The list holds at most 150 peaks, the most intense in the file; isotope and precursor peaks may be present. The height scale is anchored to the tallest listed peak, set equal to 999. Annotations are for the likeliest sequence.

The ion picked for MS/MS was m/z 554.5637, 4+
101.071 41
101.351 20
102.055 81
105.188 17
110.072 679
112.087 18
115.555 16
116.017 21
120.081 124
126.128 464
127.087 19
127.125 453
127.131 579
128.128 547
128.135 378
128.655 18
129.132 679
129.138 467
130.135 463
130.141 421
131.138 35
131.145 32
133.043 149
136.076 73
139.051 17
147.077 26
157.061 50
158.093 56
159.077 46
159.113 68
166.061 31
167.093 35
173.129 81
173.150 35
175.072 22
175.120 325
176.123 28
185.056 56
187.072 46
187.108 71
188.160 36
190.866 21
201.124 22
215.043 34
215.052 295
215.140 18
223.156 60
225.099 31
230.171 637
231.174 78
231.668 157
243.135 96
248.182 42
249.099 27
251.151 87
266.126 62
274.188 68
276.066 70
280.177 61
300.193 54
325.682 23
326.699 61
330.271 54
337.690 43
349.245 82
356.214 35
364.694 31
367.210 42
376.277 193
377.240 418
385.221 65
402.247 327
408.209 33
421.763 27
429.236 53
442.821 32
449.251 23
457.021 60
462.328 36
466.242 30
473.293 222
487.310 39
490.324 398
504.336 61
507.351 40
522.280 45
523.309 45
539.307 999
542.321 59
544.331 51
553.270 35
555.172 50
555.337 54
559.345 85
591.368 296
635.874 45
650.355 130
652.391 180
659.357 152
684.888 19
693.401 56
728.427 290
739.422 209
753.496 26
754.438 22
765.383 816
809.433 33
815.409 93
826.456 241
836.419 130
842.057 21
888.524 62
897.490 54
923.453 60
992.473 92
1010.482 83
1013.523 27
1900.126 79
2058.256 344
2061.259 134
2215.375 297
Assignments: 376.277: y1, 504.336: y2, 591.368: y3, 728.427: y4, 542.321: y7^2, 473.293: b2, 544.331: b3, 659.357: b4, 487.310: y2-NH3, 364.694: b5-H2O^2, 815.409: b6-H2O, 408.209: b6-H2O^2, 330.271: a1, 101.071: Q immonium, 102.055: E immonium, 110.072: H immonium, 230.171: intact tag, 126.128: reporter ion, 127.125: reporter ion, 127.131: reporter ion, 128.128: reporter ion, 128.135: reporter ion, 129.132: reporter ion, 129.138: reporter ion, 130.135: reporter ion, 130.141: reporter ion, 131.138: reporter ion, 131.145: reporter ion, 231.174: intact tag 13C
Best match: K[+229.1629]DADSSISVLEIHSQK[+229.1629]
ID confidence: 95%
Not ruled out: nothing close
Mods: a TMT 6/10/11-plex tag on K1 and a TMT 6/10/11-plex tag on K16; Elemental formula: C90[13C]8H165N23[15N]2O32; Calculated monoisotopic mass: 2214.2262 Da; Explained intensity: 46%; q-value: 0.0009; Protein match: Remodeling and spacing factor 1 (RSF1, Q96T23); Residues: 511-526; Protein's organism: Homo sapiens; Precursor neutral mass: 2214.226 Da; Stretches of unproven order: K1-D2, S5-V9, L10-I12

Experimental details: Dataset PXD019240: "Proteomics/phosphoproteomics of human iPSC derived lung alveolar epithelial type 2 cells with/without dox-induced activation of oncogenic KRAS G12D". Sample: Homo sapiens. Sample conditions: strain: iPSC line with NKX2-1 GFP and SFTPC tdTomato reporters; material: iPSC-derived alveolar epithelial type 2 cells; genotype: doxycycline-inducible KRAS G12D in AAVS1; extract: whole proteome; tmt mix: doxycycline vs vehicle. The proteins were cleaved with trypsin. Which instrument? Q Exactive HF-X. Note that fragments of known charge are reported as if singly charged.